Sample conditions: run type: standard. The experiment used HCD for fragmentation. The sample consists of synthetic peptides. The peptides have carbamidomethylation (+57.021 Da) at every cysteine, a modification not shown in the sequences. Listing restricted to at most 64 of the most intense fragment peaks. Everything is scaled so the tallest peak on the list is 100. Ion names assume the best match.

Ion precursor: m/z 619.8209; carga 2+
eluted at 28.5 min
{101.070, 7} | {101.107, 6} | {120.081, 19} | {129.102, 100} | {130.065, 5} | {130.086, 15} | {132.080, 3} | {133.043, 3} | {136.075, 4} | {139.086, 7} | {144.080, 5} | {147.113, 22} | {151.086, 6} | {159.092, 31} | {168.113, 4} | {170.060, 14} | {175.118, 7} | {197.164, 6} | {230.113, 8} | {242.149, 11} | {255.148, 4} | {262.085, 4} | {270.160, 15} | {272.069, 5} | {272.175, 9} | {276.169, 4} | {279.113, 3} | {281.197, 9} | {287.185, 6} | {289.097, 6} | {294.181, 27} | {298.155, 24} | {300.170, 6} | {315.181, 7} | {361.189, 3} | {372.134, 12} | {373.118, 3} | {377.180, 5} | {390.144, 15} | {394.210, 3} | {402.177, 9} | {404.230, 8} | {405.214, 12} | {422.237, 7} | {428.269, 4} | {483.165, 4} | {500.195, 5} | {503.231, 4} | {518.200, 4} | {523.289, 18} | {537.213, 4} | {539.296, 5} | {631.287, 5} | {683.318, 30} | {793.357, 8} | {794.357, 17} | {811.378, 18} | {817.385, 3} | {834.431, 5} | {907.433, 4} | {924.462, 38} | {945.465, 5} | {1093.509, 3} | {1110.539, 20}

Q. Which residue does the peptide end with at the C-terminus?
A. Lysine (K)

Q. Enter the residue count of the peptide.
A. 9 residues in total.

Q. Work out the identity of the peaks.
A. Imm-Q 101.070, a1 101.107, Imm-F 120.081, y1-H2O 129.102, y1-NH3 130.086, Imm-C(cam) 133.043, y1 147.113, Imm-W 159.092, int TQ 230.113, int LQ 242.149, int CT 262.085, int WL-CO 272.175, y2-H2O 276.169, a2 287.185, int QC 289.097, y2 294.181, b2-NH3 298.155, int WL 300.170, b2 315.181, int QCT-H2O 372.134, int TQF 377.180, int QCT 390.144, int LQC 402.177, y3-H2O 404.230, y3-NH3 405.214, y3 422.237, b3 428.269, int LQCT 503.231, int QCTQ 518.200, y4 523.289, int CTQF 537.213, b4-NH3 539.296, y5 683.318, y6-H2O 793.357, y6-NH3 794.357, y6 811.378, y7-NH3 907.433, y7 924.462, b7 945.465, y8-NH3 1093.509, y8 1110.539

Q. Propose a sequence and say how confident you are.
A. KWLQCTQFK
Probability: 99%